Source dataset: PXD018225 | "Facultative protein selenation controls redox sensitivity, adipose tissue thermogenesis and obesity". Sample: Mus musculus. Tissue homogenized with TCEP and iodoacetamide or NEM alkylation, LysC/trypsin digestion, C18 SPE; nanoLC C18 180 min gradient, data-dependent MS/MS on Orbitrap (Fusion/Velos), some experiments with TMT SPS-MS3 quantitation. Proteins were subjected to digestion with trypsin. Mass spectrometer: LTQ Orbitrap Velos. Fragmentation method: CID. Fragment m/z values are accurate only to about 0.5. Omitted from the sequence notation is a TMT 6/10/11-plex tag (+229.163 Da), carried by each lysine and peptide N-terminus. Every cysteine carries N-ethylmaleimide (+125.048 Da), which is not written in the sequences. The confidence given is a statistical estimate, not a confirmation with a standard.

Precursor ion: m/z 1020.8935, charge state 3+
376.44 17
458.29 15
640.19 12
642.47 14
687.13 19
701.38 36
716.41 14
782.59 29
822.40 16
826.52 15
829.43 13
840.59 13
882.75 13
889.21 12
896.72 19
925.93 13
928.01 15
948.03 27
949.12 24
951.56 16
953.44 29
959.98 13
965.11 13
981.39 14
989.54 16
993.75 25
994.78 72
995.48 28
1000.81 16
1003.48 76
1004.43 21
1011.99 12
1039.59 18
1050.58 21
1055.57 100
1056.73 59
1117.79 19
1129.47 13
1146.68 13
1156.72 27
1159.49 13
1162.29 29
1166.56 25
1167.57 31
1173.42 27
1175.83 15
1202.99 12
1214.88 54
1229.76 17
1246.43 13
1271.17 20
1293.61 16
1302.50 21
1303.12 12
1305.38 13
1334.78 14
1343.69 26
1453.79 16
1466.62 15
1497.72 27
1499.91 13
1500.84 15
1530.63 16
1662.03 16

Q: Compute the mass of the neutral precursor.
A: Neutral mass: 3059.659 Da; formula: (m/z − 1.00728) × 3.

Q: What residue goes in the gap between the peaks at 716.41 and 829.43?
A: Delta = 113.02; match: leucine or isoleucine (L/I) (residue mass 113.08).

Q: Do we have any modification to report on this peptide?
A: No modification to report.

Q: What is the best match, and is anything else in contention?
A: IDISPAPENPHYCLTPELLQVK (firm, 99%)

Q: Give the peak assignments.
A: 376.44 [y1 +K] | 716.41 [y4 +LQV] | 829.43 [y5 +L] | 1055.57 [y7 +PE] | 1156.72 [y8 +T] | 1497.72 [y10 +CL] | 948.03 [y13^2 +PHY] | 1302.50 [y20^2] | 826.52 [b6] | 1166.56 [b9 +PEN] | 782.59 [b12^2 +PHY] | 896.72 [b13^2 +C] | 953.44 [b14^2 +L] | 1003.48 [b15^2 +T] | 1173.42 [b18^2 +PEL] | 1229.76 [b19^2 +L] | 458.29 [b2 or y2-NH3] | 1056.73 [y7 isotope]